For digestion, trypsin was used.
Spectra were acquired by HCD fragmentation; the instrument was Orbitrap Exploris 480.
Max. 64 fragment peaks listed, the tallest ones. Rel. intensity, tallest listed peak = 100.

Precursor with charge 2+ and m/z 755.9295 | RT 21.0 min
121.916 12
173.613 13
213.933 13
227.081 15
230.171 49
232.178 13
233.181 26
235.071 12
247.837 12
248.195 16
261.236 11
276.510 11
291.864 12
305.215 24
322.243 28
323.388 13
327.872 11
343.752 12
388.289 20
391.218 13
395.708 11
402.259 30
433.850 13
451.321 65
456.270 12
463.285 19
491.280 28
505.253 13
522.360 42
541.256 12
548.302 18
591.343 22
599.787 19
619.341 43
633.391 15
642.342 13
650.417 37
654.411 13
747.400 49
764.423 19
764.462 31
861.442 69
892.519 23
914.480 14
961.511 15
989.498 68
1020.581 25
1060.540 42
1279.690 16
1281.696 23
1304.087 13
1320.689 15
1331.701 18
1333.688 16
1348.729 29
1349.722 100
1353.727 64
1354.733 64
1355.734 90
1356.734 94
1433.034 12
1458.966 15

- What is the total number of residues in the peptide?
  The peptide has 9 residues.

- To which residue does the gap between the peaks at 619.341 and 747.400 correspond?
  The observed gap, 128.059, agrees with the residue mass of glutamine (Q), 128.059.

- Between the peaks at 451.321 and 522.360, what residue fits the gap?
  gap=71.039; residue=alanine (A); residue mass=71.037

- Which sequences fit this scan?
  (tmtpro)-GEGAQNQAK(tmtpro)
Conf.: 99%

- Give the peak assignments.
  305.215 -> cleaved tag; 451.321 -> y1+; 463.285 -> a2+; 491.280 -> b2+; 522.360 -> y2+; 548.302 -> b3+; 591.343 -> a4+; 619.341 -> b4+; 633.391 -> y3-NH3+; 650.417 -> y3+; 747.400 -> b5+; 764.462 -> y4+; 861.442 -> b6+; 892.519 -> y5+; 961.511 -> a7+; 989.498 -> b7+; 1020.581 -> y7+; 1060.540 -> b8+